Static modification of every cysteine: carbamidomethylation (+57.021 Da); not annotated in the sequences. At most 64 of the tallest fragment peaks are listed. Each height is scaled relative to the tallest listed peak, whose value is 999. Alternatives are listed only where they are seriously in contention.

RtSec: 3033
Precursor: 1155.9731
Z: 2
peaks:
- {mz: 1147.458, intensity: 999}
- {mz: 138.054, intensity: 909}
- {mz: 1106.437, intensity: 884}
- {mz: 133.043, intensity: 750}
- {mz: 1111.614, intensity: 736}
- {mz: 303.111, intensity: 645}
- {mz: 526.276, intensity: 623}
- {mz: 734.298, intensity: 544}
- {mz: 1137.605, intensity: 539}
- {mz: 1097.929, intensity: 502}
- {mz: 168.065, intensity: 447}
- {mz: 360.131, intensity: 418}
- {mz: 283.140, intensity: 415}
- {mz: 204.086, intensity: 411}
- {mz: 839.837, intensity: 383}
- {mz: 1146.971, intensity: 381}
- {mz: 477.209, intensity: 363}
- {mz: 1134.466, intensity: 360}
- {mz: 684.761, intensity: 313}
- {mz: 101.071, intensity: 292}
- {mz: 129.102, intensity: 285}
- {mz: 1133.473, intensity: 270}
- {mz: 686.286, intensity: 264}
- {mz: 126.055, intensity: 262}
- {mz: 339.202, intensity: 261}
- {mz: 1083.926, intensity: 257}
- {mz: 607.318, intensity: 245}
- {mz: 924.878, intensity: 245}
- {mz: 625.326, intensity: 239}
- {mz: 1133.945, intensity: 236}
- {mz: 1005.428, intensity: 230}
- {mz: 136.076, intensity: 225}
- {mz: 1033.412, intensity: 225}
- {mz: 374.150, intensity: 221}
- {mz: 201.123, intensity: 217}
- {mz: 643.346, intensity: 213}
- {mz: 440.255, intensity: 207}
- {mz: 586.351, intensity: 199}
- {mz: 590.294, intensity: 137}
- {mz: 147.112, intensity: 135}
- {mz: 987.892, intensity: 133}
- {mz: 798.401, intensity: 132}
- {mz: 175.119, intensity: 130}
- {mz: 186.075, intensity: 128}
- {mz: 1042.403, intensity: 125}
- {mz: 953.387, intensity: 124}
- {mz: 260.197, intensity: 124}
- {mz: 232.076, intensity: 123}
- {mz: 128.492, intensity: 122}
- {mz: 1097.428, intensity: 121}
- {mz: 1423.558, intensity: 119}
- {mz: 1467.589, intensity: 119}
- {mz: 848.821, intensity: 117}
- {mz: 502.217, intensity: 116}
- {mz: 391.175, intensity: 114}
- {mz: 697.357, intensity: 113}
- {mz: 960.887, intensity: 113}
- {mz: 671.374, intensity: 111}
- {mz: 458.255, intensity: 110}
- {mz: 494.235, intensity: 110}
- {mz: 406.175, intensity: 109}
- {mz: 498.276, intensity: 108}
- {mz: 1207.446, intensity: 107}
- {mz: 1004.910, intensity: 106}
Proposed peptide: AACAQLNDFLQEYGTQGCQV and a calcium ion in place of two protons (+37.947 Da), position not fixed by the fragments, toss-up, 40%
Observed mass: 2309.932 Da
Peak labels: 101.071 [Q immonium]; 133.043 [C(cam) immonium]; 136.076 [Y immonium]; 303.111 [b3+]; 374.150 [b4+]; 406.175 [y3+]; 502.217 [b5+]; 1146.971 [precursor-H2O++]; 1147.458 [precursor-NH3++]; 1207.446 [y10+]; 1467.589 [y12+]

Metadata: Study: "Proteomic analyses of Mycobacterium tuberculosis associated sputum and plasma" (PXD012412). Species in the dataset: Mycobacterium tuberculosis and Homo sapiens. Sample conditions: material: blood plasma; extract: FASP tryptic digest. Enzyme: trypsin. Mass spectrometer Q Exactive, fragmentation HCD.